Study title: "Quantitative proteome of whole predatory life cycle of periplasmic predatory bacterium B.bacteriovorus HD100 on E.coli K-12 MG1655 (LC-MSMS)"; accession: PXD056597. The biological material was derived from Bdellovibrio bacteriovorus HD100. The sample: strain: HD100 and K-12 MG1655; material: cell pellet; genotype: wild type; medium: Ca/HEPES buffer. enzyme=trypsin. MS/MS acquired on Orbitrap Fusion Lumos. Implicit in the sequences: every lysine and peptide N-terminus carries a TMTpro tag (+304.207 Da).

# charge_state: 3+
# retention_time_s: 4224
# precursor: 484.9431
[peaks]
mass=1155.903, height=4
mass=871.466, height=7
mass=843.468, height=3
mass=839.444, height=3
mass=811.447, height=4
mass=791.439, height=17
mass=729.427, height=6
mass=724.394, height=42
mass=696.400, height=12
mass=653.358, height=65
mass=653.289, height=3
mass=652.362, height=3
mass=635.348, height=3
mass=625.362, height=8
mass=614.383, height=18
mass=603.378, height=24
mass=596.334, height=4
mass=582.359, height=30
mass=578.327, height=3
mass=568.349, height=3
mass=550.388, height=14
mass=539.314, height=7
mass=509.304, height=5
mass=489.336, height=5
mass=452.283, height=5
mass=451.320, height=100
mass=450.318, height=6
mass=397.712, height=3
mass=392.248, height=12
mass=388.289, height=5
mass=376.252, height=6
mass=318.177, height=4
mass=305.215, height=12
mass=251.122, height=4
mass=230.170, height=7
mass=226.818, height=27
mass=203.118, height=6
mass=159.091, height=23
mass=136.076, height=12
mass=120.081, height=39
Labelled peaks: 451.32 is y1 +K | 582.36 is y2 +M | 729.43 is y3 +F | 452.28 is b1 +F | 509.30 is b2 +G | 596.33 is b3 +S | 653.36 is b4 +G | 724.39 is b5 +A | 871.47 is b6 +F | 578.33 is b3-H2O | 635.35 is b4-H2O | 625.36 is a4 | 696.40 is a5 | 843.47 is a6 | 120.08 is imm(F) | 305.22 is tag ion
Peptide call: FGSGAFMK (0.99)
Modified residues: only the fixed ones
Molecular formula: C55[13C]14H107N11[15N]4O16S
Theoretical neutral mass: 1451.8092 Da
Backbone bonds with an ion: 7 of 7
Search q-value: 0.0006
From protein: thymidine phosphorylase (pdp, Q6MGR7)
Position in protein: 204-211
Stretches of unproven order: none